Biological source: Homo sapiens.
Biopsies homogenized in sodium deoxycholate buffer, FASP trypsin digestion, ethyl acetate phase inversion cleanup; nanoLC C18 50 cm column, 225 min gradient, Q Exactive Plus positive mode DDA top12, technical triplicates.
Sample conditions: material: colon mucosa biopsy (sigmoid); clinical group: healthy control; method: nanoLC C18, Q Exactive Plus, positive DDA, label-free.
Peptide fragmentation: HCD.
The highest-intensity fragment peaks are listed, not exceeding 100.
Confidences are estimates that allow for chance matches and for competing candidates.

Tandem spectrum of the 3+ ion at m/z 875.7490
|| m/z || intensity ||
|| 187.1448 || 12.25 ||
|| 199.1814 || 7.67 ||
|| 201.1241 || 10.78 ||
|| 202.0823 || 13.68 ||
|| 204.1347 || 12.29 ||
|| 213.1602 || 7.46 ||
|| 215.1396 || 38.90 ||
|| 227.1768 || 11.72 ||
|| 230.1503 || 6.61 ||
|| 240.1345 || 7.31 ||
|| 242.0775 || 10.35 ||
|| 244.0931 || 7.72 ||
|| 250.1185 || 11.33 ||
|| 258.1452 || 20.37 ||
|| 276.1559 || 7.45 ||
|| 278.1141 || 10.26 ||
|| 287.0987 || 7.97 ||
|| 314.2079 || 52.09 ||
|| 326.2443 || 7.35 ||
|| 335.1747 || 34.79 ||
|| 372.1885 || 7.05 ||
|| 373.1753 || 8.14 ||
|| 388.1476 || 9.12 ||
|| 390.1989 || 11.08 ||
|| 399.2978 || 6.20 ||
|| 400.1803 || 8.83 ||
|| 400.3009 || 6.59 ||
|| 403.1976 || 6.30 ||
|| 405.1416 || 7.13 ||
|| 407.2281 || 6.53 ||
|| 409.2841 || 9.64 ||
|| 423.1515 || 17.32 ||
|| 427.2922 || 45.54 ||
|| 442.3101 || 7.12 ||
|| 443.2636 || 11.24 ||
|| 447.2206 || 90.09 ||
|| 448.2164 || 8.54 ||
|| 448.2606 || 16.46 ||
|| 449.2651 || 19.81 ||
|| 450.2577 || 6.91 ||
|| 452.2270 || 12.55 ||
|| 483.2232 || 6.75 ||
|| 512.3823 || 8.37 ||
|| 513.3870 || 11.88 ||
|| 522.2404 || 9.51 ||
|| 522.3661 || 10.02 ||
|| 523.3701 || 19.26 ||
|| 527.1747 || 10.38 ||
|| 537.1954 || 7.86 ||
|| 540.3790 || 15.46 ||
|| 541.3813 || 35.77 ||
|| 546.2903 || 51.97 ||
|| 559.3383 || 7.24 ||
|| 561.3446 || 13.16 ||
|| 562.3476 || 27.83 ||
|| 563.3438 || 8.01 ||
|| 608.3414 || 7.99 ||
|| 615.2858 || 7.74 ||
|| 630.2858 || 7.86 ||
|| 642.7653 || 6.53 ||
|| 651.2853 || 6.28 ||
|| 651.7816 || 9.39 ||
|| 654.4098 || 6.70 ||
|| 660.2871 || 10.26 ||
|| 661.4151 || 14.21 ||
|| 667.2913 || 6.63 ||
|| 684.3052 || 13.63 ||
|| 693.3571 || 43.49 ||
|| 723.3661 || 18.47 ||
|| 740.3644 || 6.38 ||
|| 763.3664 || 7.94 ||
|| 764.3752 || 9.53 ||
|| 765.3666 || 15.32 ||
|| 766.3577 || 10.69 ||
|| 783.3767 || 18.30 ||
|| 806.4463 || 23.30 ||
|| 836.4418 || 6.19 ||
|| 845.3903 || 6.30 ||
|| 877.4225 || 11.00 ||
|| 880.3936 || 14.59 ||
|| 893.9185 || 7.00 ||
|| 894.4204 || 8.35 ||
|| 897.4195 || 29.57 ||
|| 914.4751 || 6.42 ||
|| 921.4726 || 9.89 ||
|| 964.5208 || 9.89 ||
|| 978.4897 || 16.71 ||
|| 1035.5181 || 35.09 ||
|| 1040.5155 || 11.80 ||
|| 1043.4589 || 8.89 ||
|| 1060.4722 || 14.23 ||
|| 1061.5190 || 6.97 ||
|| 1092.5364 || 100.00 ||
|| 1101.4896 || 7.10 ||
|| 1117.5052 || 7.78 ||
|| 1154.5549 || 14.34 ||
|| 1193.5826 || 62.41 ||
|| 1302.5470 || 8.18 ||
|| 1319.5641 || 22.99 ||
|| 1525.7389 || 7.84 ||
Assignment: SNSR(cit)HTVNYGSDLTGGGDLFVGNEK, 55%; else SN(deam)SRHTVNYGSDLTGGGDLFVGNEK, 40%
The site of the modification is ambiguous.
Measured neutral mass: 2624.225 Da
Peaks accounted for under the best match: [(276.1559, "y2"), (390.1989, "y3"), (447.2206, "y4"), (546.2903, "y5"), (693.3571, "y6"), (806.4463, "y7"), (921.4726, "y8"), (978.4897, "y9"), (1035.5181, "y10"), (1092.5364, "y11"), (1193.5826, "y12"), (202.0823, "b2"), (684.3052, "b6"), (783.3767, "b7"), (897.4195, "b8"), (1060.4722, "b9"), (1117.5052, "b10"), (1319.5641, "b12"), (660.2871, "b12^2"), (258.1452, "y2-H2O"), (372.1885, "y3-H2O"), (373.1753, "y3-NH3"), (765.3666, "b7-H2O"), (766.3577, "b7-NH3"), (880.3936, "b8-NH3"), (1043.4589, "b9-NH3"), (1302.5470, "b12-NH3"), (651.2853, "b12-H2O^2"), (187.1448, "int(LT-CO)"), (201.1241, "int(TV)"), (215.1396, "int(LT)"), (244.0931, "int(NE)"), (250.1185, "int(NY-CO)"), (278.1141, "int(NY)"), (287.0987, "int(GGGD)"), (400.1803, "int(VGNE)"), (423.1515, "int(YGSD)"), (452.2270, "int(HTVN)"), (651.7816, "b12-H2O^2 iso1")]